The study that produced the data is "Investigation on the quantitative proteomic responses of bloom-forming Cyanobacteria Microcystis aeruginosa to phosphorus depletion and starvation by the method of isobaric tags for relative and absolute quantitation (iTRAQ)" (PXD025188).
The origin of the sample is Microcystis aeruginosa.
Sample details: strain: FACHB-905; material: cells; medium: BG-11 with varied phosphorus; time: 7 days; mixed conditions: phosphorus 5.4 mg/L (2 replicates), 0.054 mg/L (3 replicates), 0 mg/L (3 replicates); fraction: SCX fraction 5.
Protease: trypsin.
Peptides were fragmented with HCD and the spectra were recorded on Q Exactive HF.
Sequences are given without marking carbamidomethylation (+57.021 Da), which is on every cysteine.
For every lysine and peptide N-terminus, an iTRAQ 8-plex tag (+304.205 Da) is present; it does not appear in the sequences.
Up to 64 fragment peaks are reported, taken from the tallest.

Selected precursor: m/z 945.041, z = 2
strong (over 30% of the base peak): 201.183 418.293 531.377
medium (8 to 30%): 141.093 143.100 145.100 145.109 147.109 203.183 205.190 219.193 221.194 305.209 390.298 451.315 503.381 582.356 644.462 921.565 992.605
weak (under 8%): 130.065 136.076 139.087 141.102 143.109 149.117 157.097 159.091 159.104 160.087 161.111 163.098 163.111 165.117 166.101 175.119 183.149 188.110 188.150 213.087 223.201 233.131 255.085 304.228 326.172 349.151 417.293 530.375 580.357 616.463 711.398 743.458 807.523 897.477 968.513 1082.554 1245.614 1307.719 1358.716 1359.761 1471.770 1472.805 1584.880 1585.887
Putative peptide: LLLYNAWEMK
ID confidence: secure, 99%
PTMs: only the fixed ones
Elemental formula: C75[13C]14H141N19[15N]2O21S
Calculated monoisotopic mass: 1888.0742 Da
Matched intensity: 50%
Bonds covered: 9 of 9
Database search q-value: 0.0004
Source protein: Molybdopterin biosynthesis protein (moeB, B0JLR4)
Order not shown by the fragments: none
Annotated peaks:
418.293  b1
531.377  b2
451.315  y1
305.209  whole tag
644.462  b3
390.298  a1
582.356  y2
921.565  b5
503.381  a2
992.605  b6
159.091  W immonium
807.523  b4
136.076  Y immonium
711.398  y3
616.463  a3
897.477  y4
1245.614  y7
1082.554  y6
968.513  y5
1307.719  b8
1471.770  y9
349.151  YNA internal